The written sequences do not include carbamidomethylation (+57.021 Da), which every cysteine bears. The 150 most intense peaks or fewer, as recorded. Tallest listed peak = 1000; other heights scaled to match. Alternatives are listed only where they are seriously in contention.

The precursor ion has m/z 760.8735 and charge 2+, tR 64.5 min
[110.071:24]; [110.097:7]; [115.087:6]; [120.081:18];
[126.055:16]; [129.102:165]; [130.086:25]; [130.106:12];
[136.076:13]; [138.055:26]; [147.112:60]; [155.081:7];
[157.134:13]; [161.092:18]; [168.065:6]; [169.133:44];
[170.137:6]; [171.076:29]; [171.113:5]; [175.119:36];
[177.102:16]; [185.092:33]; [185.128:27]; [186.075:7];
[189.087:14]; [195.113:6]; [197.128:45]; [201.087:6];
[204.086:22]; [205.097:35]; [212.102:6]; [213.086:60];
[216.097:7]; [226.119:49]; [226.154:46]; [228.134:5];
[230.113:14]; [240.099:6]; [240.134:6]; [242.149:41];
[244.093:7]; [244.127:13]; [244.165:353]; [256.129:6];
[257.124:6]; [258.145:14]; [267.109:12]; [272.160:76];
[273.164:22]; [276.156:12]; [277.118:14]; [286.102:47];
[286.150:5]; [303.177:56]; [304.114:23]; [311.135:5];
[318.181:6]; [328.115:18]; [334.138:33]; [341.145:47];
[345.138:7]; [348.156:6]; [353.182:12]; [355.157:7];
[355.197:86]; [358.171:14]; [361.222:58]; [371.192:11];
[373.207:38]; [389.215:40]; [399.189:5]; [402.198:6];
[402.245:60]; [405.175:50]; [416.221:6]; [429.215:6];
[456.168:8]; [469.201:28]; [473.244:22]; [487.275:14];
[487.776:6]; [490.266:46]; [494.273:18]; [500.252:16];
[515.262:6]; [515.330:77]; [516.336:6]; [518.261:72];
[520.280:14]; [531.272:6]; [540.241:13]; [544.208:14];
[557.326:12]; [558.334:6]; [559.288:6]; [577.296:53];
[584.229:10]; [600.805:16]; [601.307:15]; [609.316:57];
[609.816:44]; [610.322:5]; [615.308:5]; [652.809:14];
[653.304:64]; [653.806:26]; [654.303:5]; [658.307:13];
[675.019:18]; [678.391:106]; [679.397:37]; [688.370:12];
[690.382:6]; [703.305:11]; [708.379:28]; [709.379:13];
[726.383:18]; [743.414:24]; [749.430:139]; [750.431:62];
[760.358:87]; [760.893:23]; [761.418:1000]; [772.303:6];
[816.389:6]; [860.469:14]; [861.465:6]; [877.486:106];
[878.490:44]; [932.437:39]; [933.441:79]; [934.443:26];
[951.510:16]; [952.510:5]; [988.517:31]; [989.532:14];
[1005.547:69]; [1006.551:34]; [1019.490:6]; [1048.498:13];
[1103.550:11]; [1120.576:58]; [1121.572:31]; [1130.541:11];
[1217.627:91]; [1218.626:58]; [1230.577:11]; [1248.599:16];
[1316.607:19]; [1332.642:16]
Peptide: TSDPDQQAYLVQR [0.99]
Modified residues: none | Calculated monoisotopic mass: 1519.7267 Da | Intensity explained: 29% | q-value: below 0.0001 | Observed mass: 1519.732 Da
Fragment matches:
m/z 136.076: Imm-Y
m/z 161.092: a2
m/z 171.076: b2-H2O
m/z 175.119: y1
m/z 189.087: b2
m/z 286.102: b3-H2O
m/z 286.150: y2-NH3
m/z 303.177: y2
m/z 304.114: b3
m/z 328.115: int DPD
m/z 341.145: int PDQ
m/z 402.245: y3
m/z 469.201: int PDQQ
m/z 515.330: y4
m/z 516.336: y4 M+1
m/z 540.241: int PDQQA
m/z 600.805: y10-NH3 2+
m/z 601.307: y10-NH3 2+ M+1
m/z 609.316: y10 2+
m/z 609.816: y10 2+ M+1
m/z 610.322: y10 2+ M+2
m/z 678.391: y5
m/z 679.397: y5 M+1
m/z 703.305: int PDQQAY
m/z 749.430: y6
m/z 750.431: y6 M+1
m/z 772.303: b7
m/z 860.469: y7-NH3
m/z 861.465: y7-NH3 M+1
m/z 877.486: y7
m/z 878.490: y7 M+1
m/z 988.517: y8-NH3
m/z 1005.547: y8
m/z 1006.551: y8 M+1
m/z 1103.550: y9-NH3
m/z 1120.576: y9
m/z 1121.572: y9 M+1
m/z 1217.627: y10
m/z 1218.626: y10 M+1
m/z 1332.642: y11

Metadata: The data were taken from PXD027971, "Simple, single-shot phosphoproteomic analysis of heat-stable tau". The study covers Macaca mulatta and Rattus norvegicus. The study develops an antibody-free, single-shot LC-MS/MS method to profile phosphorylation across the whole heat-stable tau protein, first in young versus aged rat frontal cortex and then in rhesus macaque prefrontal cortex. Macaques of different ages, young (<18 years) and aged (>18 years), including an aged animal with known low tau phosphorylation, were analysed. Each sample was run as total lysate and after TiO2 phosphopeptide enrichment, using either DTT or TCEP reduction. Experimental condition: material: dorsolateral prefrontal cortex; time: 19.5 years of age; age group: aged, low tau phosphorylation; extract: heat-stable fraction, total lysate (unenriched). Proteins were digested with trypsin. The measurements were made on Q Exactive.